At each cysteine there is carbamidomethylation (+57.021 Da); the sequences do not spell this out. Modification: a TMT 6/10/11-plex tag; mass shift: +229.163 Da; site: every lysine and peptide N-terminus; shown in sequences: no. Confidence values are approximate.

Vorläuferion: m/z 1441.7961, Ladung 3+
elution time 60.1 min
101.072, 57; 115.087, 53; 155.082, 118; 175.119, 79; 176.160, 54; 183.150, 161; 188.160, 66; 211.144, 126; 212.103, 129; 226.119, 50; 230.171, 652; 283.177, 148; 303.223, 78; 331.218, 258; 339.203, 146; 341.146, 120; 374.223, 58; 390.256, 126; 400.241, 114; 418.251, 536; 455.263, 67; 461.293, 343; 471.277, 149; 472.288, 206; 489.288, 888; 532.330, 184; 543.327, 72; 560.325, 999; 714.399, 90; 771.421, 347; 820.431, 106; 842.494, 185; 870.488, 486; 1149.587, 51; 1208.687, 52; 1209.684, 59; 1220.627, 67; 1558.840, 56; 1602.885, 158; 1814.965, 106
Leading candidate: TSAAPGGVPLQPQDLEFTKLPN[+0.9840]GLVIASLENYAPLSR
Probability correct: 0.85
Competing matches: other, probability 0.15
Mods: deamidation on N22
Calculated monoisotopic mass: 4322.3568 Da
Cleavages seen: 16 of 36
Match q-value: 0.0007
From protein: Cytochrome b-c1 complex subunit 2, mitochondrial (Uqcrc2, Q9DB77)
Residues whose order the peaks leave open: P5-G6, P9-Q11, P12-L20, P21-N22, G23-I26, S28-E30, N31-Y32, P34-S36
Peaks accounted for: 101.072 is Q immonium | 155.082 is internal-PG | 175.119 is y1 | 183.150 is internal-PL-CO | 211.144 is internal-PL | 212.103 is internal-PGG | 226.119 is internal-QP | 230.171 is intact tag | 303.223 is a1 | 331.218 is b1 | 339.203 is internal-PLQ | 341.146 is internal-PQD | 390.256 is a2 | 400.241 is b2-H2O | 418.251 is b2 | 455.263 is y4-NH3 | 461.293 is a3 | 471.277 is b3-H2O | 472.288 is y4 | 489.288 is b3 | 532.330 is a4 | 543.327 is y5 | 560.325 is b4 | 714.399 is b6 | 771.421 is b7 | 820.431 is y7 | 842.494 is a8 | 870.488 is b8 | 1149.587 is y10 | 1208.687 is b11 | 1209.684 is b11+i | 1220.627 is y11 | 1602.885 is y15 | 1814.965 is y17

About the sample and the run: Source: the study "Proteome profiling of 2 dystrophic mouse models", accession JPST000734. The sample under study is from Mus musculus. Sample conditions: strain: C57BL/6 background; material: tibialis anterior muscle; health: mixed: healthy and Duchenne muscular dystrophy models; multiplexed genotypes: wild type, mdx, mdx52 (3 mice each); fraction: IEF fraction 37. Proteins were proteolysed with trypsin. MS/MS on Q Exactive, fragmentation by HCD.